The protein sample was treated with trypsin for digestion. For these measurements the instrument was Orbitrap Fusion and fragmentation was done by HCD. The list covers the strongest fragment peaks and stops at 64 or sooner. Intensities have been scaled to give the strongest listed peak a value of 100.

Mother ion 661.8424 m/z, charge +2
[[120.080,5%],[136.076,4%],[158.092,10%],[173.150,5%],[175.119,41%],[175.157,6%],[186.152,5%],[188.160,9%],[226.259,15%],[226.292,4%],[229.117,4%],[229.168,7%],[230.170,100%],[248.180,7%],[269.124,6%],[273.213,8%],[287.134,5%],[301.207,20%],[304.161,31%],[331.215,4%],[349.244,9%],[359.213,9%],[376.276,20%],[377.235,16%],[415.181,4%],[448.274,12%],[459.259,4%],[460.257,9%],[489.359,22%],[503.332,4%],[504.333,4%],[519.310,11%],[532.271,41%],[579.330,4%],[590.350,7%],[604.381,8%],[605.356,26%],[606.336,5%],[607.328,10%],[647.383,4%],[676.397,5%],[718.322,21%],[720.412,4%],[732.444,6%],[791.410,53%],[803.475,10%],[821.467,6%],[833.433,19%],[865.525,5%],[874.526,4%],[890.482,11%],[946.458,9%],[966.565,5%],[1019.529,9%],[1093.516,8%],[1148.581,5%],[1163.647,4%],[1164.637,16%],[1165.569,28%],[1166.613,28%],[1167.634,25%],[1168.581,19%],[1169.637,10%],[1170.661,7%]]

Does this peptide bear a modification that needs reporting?
Yes, it carries a TMT 6/10/11-plex tag on the N-terminus.

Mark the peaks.
175.119 (y1 +R), 304.161 (y2 +E), 532.271 (y4 +VE), 946.458 (y8), 377.235 (b1 +(tmt)-F), 605.356 (b3 +ID), 676.397 (b4 +A), 791.410 (b5 +D), 890.482 (b6 +V), 1019.529 (b7 +E), 1148.581 (b8 +E), 158.092 (y1-17), 287.134 (y2-17), 349.244 (a1), 415.181 (internal IDAD), 120.080 (Imm-F), 230.170 (cleaved tag)

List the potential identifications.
{"(tmt)-FIDADVEER": "99%"}

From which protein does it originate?
Protein DOP1B (DOP1B, Q9Y3R5), residues 348 to 356.

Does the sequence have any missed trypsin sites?
The peptide contains none.

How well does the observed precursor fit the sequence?
Against the calculated m/z of 661.8431, the error is -1.1 ppm.

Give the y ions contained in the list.
y1, y2, y4 and y8.